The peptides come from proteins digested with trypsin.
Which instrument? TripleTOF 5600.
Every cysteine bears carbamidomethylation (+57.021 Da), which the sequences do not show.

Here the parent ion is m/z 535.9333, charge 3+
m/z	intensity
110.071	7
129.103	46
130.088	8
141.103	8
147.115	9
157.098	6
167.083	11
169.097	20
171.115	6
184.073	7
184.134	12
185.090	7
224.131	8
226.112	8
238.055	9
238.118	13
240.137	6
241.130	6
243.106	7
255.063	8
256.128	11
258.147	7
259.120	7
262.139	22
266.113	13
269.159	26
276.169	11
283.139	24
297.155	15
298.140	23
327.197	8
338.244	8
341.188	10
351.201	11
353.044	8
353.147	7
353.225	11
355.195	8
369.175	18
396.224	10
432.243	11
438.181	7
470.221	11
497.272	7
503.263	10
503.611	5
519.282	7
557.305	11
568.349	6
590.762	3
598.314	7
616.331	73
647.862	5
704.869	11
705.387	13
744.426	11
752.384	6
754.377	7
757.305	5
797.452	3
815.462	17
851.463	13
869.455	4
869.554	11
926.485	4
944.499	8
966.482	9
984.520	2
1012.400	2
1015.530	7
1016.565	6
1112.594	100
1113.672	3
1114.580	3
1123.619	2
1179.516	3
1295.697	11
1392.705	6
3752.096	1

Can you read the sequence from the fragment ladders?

The uncharged mass of the precursor at m/z 535.9333 (3+) is 1604.778 Da.

y series, C-terminal residue first, counted from water plus a proton (19.018):
y1 147.115: +128.097 = K
y2 262.139: +115.024 = D
y4 432.243: +170.104 = a gap (could be A + V, or G + L/I, in either order)
y5 519.282: +87.039 = S
y6 616.331: +97.049 = P
y7 744.426: +128.095 = K
y8 815.462: +71.036 = A
y9 944.499: +129.037 = E
y10 1015.530: +71.031 = A
y11 1112.594: +97.064 = P
Subtracting the last y ion from MH+: 493.19 = a gap of unknown composition

Result: <gap 493.19>PAEAKPS<gap 170.104>DK, incomplete where a mass is shown.

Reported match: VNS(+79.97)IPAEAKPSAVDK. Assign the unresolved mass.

493.19: VNS(+79.97)I, 493.194 by calculation
170.104: AV, 170.106 by calculation
Total: 1604.781 Da calculated, 1604.778 Da from the precursor.

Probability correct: 99%
Fragment annotation: 147.115 y1 +K, 262.139 y2 +D, 432.243 y4 +AV, 519.282 y5 +S, 616.331 y6 +P, 744.426 y7 +K, 815.462 y8 +A, 944.499 y9 +E, 1015.530 y10 +A, 1112.594 y11 +P, 129.103 y1-H2O, 130.088 y1-NH3, 598.314 y6-H2O, 797.452 y8-H2O, 926.485 y9-H2O, 647.862 y13-H3PO4^2, 704.869 y14-H3PO4^2, 283.139 b3-H3PO4, 396.224 b4-H3PO4, 238.118 int(PSA-H2O), 240.137 int(SAV-H2O), 256.128 int(PSA), 258.147 int(SAV), 298.140 int(PAE), 355.195 int(PSAV), 369.175 int(PAEA), 470.221 int(PSAVD), 497.272 int(PAEAK)